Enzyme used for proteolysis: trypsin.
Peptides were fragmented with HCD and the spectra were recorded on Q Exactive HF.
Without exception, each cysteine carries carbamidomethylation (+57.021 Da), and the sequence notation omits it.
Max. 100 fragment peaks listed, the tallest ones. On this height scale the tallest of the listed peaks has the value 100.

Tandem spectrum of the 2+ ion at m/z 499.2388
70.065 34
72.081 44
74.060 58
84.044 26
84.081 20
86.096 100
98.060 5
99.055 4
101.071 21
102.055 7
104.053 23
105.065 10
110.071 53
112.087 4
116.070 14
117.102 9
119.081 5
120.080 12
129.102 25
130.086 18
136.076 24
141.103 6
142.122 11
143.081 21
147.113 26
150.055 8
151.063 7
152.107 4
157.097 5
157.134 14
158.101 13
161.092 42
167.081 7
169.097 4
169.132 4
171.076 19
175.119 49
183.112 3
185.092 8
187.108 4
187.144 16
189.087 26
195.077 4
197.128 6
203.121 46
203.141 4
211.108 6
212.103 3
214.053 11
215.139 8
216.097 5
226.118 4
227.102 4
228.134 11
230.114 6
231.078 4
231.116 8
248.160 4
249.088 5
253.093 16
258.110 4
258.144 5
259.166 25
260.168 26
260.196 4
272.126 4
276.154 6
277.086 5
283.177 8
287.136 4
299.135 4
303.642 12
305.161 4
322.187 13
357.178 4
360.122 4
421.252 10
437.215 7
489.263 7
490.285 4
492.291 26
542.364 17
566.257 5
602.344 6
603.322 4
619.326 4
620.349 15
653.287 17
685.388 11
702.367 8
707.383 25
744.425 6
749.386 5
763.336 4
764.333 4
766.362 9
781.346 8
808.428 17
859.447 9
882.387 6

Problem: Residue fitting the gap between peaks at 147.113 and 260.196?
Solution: The gap is 113.083, which matches leucine or isoleucine (L/I), residue mass 113.084.

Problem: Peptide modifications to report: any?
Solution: Yes. Mods: oxidation on M2 and oxidation on M3.

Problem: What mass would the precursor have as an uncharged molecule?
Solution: 996.463 Da [(m/z − 1.00728) × 2].

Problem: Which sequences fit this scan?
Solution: TM(ox)M(ox)IDNLK
Probability: 99%

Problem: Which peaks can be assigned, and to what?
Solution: a1+ at 74.060; imm(K-NH3) at 84.081; imm(L/I) at 86.096; imm(M) at 104.053; y1-H2O+ at 129.102; y1-NH3+ at 130.086; y1+ at 147.113; b2-CH4SO+ at 185.092; b2-H2O+ at 231.078; b2+ at 249.088; y2+ at 260.196; y4+ at 489.263; y5+ at 602.344; y6-CH4SO+ at 685.388; y6+ at 749.386

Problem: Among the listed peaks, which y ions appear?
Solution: y1, y2, y4, y5 and y6.

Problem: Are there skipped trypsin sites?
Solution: Count: 0.

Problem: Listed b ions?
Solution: b2.